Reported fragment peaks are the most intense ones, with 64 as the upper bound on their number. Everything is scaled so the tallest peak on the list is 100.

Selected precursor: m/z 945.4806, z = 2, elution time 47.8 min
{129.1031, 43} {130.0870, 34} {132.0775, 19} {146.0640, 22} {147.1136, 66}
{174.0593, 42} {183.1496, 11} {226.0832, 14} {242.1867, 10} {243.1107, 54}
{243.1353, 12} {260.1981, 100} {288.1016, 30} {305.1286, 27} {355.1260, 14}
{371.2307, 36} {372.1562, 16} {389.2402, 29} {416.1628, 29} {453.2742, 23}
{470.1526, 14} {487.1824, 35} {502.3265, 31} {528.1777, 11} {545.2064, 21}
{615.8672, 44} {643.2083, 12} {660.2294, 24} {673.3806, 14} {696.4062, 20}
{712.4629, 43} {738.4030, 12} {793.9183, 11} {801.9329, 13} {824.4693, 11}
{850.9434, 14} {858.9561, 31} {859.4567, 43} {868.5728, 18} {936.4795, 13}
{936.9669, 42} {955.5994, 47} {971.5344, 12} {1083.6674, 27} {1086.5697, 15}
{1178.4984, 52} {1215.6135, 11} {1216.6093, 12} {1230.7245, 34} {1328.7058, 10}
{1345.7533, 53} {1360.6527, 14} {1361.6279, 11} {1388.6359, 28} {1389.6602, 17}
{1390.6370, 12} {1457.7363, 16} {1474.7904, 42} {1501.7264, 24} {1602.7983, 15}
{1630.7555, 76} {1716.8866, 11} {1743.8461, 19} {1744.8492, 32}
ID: [Acetyl]-MNQEDFQSRPILELK (firm)
Mods: acetylation on the N-terminus | Mass error: +6.0 ppm | Matched intensity: 82% | Bond coverage: 13 of 14 | Taxon: Homo sapiens | Precursor neutral mass: 1888.947 Da
Matched peaks: 260.20 y(2) | 1630.76 b(13) | 147.11 y(1) | 243.11 NQ internal | 1345.75 y(11) | 1178.50 b(9) | 955.60 y(8) | 615.87 y(10)^2 | 129.10 y(1)-18 | 859.46 y(14)^2 13C | 712.46 y(6) | 1474.79 y(12) | 936.97 parent-17^2 | 174.06 b(1) | 371.23 y(3)-18 | 487.18 NQED internal | 1230.72 y(10) | 130.09 y(1)-17 | 1744.85 b(14) 13C | 502.33 y(4) | 858.96 y(14)^2 | 288.10 b(2) | 389.24 y(3) | 416.16 b(3) | 1388.64 b(11) | 1083.67 y(9) | 1501.73 b(12) | 660.23 b(5) | 453.27 PILE internal | 146.06 a(1) | 545.21 b(4) | 1743.85 b(14) | 868.57 y(7) | 372.16 NQE internal | 673.38 y(11)^2 | 936.48 parent-18^2 | 801.93 y(13)^2 | 643.21 b(5)-17 | 243.14 LE internal | 528.18 b(4)-17 | 1716.89 y(14) | 242.19 y(2)-18

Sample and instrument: Taxon: Homo sapiens. Protein cleavage by trypsin. Fragmented by HCD.